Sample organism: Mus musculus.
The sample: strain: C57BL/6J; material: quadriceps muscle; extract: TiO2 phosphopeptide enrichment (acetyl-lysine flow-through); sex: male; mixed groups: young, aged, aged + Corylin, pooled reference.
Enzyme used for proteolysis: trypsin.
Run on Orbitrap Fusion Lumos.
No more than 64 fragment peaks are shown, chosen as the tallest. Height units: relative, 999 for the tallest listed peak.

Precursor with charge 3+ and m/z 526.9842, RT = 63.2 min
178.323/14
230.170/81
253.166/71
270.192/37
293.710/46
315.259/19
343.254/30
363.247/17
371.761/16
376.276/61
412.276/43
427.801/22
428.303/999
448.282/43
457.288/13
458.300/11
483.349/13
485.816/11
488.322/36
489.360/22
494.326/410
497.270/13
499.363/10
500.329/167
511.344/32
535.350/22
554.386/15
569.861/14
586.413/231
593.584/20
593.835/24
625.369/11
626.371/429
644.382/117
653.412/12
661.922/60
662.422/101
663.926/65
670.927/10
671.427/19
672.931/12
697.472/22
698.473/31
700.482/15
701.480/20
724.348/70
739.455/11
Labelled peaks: 230.170 (cleaved tag) | 270.192 (internal LR) | 293.710 (y3(2+)) | 315.259 (a1) | 343.254 (b1) | 363.247 (y4-NH3(2+)) | 371.761 (y4(2+)) | 376.276 (y1) | 412.276 (b2-H3PO4) | 428.303 (y5(2+)) | 448.282 (b6-H3PO4(2+)) | 485.816 (y6(2+)) | 489.360 (y2) | 494.326 (prec-H3PO4(3+)) | 497.270 (b6(2+)) | 511.344 (b3-H3PO4) | 535.350 (y7(2+)) | 569.861 (y8-H3PO4(2+)) | 586.413 (y3) | 626.371 (b4-H3PO4) | 724.348 (b4) | 739.455 (b5-H3PO4)
Peptide: [TMT6plex]-LS[Phospho]VDLRPLK[TMT6plex]
How sure: very high, 99%
Precursor mass error: -0.3 ppm
Share of listed intensity explained: 74%
Bonds covered: 8 of 8
Protein match: Myosin-binding protein C, slow-type (Mybpc1, A0A571BEN1)
Position in protein: 413-421
Organism: Mus musculus
Observed mass: 1577.931 Da
Order taken from the database: none